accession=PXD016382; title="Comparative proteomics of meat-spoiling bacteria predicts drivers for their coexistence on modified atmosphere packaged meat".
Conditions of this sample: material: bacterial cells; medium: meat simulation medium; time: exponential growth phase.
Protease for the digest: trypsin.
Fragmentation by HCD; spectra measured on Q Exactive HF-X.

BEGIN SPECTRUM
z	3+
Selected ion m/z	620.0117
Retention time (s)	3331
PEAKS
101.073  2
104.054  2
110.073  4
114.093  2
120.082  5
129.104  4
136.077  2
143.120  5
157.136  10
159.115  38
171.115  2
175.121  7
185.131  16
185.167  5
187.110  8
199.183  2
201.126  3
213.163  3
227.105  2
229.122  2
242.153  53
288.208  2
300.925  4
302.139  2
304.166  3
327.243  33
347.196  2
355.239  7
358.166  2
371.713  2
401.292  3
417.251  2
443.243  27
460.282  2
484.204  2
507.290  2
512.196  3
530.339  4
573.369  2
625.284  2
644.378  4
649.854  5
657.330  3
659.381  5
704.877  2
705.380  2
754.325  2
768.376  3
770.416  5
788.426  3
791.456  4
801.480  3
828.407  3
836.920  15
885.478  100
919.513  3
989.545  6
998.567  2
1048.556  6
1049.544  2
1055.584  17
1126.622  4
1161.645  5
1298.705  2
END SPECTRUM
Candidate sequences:
1. LDGKDQIVGMDILIAEK, probability 0.90
Modified residues: none | Share of listed intensity explained: 7% | Bonds covered: 8 of 16 | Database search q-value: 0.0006 | Organism: Carnobacterium maltaromaticum | Precursor neutral mass: 1857.013 Da | Residues the ladder does not order: L1-D2, G3-Q6, G9-M10, D11-I12, A15-K17
Fragment assignments: 101.073 Imm-Q, 104.054 Imm-M, 129.104 y1-H2O, 201.126 a2, 229.122 b2, 347.196 y3, 460.282 y4, 573.369 y5, 657.330 b6, 770.416 b7, 801.480 y7, 989.545 y9
Probably co-isolated: LAGLPEELLER, 2+, precursor 620.36. Ions: 175.121 y1, 185.131 b2, 242.153 b3, 304.166 y2, 355.239 b4, 417.251 y3, 530.339 y4, 659.381 y5, 788.426 y6, 885.478 y7, 998.567 y8, 1055.584 y9, 1126.622 y10